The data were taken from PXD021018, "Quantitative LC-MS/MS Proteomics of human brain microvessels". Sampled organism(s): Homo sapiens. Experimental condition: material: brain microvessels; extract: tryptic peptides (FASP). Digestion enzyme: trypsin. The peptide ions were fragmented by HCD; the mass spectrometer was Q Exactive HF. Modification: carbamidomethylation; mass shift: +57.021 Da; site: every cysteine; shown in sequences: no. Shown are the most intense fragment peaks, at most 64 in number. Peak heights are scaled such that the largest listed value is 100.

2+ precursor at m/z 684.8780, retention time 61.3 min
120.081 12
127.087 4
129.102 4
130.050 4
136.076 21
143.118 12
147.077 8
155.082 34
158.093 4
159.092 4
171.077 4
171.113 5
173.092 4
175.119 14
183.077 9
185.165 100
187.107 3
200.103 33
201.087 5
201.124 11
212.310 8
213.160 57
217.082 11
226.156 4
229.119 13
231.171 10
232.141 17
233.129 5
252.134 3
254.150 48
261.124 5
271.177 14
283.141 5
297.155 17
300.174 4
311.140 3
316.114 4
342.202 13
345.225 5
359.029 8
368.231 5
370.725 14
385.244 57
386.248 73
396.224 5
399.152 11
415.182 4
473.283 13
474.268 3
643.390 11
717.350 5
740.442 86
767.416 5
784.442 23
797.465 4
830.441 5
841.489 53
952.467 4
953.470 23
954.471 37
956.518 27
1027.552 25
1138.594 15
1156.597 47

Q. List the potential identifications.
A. IVEADTPGIQIGR (confident)

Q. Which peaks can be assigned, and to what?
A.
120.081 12 ?
127.087 4 internal-PG-CO
129.102 4 ?
130.050 4 ?
136.076 21 ?
143.118 12 internal-GI-CO
147.077 8 ?
155.082 34 internal-PG
158.093 4 y1-NH3
159.092 4 ?
171.077 4 ?
171.113 5 internal-GI
173.092 4 internal-EA-CO
175.119 14 y1
183.077 9 internal-EA-H2O
185.165 100 a2
187.107 3 ?
200.103 33 ?
201.087 5 internal-EA
201.124 11 internal-VE-CO
212.310 8 ?
213.160 57 b2
217.082 11 internal-DT
226.156 4 ?
229.119 13 internal-VE
231.171 10 ?
232.141 17 y2
233.129 5 ?
252.134 3 ?
254.150 48 ?
261.124 5 ?
271.177 14 ?
283.141 5 ?
297.155 17 ?
300.174 4 ?
311.140 3 ?
316.114 4 internal-EAD
342.202 13 b3
345.225 5 y3
359.029 8 ?
368.231 5 ?
370.725 14 y7^2+
385.244 57 ?
386.248 73 ?
396.224 5 internal-PGIQ
399.152 11 ?
415.182 4 internal-VEAD
473.283 13 y4
474.268 3 ?
643.390 11 y6
717.350 5 ?
740.442 86 y7
767.416 5 ?
784.442 23 ?
797.465 4 ?
830.441 5 ?
841.489 53 y8
952.467 4 ?
953.470 23 ?
954.471 37 ?
956.518 27 y9
1027.552 25 y10
1138.594 15 y11-H2O
1156.597 47 y11

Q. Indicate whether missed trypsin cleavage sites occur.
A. None were missed.